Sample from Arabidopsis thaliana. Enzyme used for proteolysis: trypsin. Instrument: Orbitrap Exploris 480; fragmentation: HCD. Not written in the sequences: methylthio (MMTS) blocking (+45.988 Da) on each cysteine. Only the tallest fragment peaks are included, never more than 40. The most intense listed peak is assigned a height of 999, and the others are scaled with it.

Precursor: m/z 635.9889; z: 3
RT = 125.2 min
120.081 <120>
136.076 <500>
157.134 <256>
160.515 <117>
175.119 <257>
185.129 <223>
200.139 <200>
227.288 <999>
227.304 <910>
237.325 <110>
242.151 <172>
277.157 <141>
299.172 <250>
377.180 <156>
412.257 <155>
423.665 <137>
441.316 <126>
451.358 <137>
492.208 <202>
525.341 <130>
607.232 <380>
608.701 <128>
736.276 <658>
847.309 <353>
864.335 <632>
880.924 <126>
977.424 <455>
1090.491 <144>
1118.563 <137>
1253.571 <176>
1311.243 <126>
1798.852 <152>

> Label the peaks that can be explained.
{"175.119": "y(1) +R", "377.180": "y(3) +SD", "492.208": "y(4) +D", "607.232": "y(5) +D", "736.276": "y(6) +E", "864.335": "y(7) +Q", "977.424": "y(8) +L", "1253.571": "y(10) +YL", "185.129": "b(2) +AL", "299.172": "b(3) +N", "412.257": "b(4) +L", "525.341": "b(5) +L", "847.309": "y(7)-NH3", "423.665": "y(7)-H2O²⁺", "157.134": "a(2)", "242.151": "internal-LQ", "277.157": "internal-YL", "136.076": "Y immonium"}

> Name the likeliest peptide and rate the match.
ALNLLQYLLQEDDSDR
Confidence: 99%

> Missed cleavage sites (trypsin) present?
None were missed.

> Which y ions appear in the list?
y1, y3, y4, y5, y6, y7, y8 and y10.

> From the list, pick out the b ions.
b2, b3, b4 and b5.

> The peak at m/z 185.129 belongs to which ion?
Ion: b(2). m/z: 185.129. Corresponds to the first 2 residues (AL), charge 1+.